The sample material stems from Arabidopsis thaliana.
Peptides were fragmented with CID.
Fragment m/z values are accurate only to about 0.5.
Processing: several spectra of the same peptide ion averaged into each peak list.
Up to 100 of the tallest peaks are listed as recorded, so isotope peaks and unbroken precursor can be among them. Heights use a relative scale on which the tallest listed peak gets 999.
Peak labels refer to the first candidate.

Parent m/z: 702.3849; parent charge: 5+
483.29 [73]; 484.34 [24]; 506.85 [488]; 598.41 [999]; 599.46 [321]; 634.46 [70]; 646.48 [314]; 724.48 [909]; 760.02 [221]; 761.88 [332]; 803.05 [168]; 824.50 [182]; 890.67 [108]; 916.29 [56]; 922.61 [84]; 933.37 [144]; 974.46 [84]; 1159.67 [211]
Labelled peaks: 598.41 [y2] | 646.48 [y9^2+] | 933.37 [b5] | 1159.67 [b7] | 803.05 [b11^2+] | 922.61 [y23-H2O^3+] | 599.46 [y2 M+1]
Best hit: [+304.2054]-YC[+57.0215]PHALINMISNPVNSTVPIAAEIFK[+304.2054], 60%; alternatively something else, 40%